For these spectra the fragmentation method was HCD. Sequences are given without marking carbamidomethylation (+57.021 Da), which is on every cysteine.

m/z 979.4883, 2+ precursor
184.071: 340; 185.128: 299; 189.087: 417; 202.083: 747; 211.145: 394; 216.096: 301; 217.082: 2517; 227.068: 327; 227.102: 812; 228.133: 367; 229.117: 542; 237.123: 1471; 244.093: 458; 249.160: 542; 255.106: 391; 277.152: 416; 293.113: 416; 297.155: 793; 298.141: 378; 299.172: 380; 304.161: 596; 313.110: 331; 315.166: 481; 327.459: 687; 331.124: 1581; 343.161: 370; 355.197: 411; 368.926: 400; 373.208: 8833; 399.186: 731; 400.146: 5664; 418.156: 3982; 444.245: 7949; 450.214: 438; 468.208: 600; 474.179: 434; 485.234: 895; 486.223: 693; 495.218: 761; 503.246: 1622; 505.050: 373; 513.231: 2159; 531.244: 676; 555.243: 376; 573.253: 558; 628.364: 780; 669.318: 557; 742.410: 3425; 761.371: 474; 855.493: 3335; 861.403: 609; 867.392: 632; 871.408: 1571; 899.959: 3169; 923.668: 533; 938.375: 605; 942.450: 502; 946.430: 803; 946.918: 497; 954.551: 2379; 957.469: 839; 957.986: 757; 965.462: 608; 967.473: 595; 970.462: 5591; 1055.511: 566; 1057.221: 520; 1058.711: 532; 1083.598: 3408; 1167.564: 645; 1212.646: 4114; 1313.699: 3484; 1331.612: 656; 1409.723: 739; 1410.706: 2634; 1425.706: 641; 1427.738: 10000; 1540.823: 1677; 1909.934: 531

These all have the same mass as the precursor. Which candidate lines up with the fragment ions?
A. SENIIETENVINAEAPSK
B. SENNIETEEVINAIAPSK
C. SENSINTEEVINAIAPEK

Answer C: SENSINTEEVINAIAPEK. Tally of matched b and y ions: 2 for A, 2 for B and 15 for C.

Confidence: 0.99
Assigned peaks:
184.071	internal-NS-H2O
185.128	internal-AI
189.087	a2
202.083	internal-NS
216.096	internal-NT
217.082	b2
227.102	internal-PE
228.133	internal-IN
229.117	internal-EV
244.093	internal-EN
297.155	internal-NSI-H2O
298.141	internal-APE
299.172	internal-INA
313.110	b3-H2O
315.166	internal-NSI
331.124	b3
355.197	y3-H2O
373.208	y3
400.146	b4-H2O
418.156	b4
444.245	y4
474.179	internal-NTEE
503.246	a5
513.231	b5-H2O
531.244	b5
628.364	y6
742.410	y7
855.493	y8
954.551	y9
1083.598	y10
1212.646	y11
1313.699	y12
1409.723	y13-H2O
1410.706	y13-NH3
1427.738	y13
1540.823	y14